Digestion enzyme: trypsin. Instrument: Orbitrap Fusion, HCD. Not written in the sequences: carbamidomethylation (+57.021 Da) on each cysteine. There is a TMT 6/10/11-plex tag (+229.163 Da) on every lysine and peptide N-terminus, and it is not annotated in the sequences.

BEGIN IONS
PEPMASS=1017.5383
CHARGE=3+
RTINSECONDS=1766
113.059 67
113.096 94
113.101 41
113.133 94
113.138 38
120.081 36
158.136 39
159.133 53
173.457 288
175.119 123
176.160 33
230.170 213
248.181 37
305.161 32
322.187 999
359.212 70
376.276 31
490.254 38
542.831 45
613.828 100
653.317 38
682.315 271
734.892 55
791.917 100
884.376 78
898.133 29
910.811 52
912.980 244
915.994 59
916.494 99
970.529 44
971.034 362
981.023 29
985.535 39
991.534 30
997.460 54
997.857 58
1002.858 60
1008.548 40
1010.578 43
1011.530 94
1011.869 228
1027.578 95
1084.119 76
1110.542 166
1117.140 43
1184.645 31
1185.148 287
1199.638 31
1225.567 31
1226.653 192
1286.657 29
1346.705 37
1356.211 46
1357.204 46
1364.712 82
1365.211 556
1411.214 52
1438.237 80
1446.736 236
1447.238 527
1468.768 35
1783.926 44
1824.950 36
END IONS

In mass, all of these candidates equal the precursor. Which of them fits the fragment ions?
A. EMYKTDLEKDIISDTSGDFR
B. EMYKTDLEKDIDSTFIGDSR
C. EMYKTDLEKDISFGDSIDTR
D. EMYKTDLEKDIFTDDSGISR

Answer A: EMYKTDLEKDIISDTSGDFR. Compare the matched b and y ions: 25 for A, 19 for B, 19 for C and 19 for D.

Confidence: high, 99%
Labelled peaks: 120.081 imm. F; 175.119 y1; 230.170 tag ion; 305.161 y2-NH3; 322.187 y2; 359.212 b1; 490.254 b2; 613.828 b6 2+; 653.317 b3; 682.315 y6; 734.892 b8 2+; 791.917 y12 2+; 884.376 y8; 898.133 y19 3+; 912.980 y14 2+; 971.034 b10 2+; 997.460 y9; 1010.578 b4; 1011.530 p-H2O 3+; 1011.869 p-NH3 3+; 1027.578 b11 2+; 1084.119 b12 2+; 1110.542 y10; 1185.148 b14 2+; 1199.638 y17 2+; 1225.567 y11; 1226.653 b6; 1346.705 y19 2+; 1356.211 b18-H2O 2+; 1365.211 b18 2+; 1468.768 b8; 1824.950 y14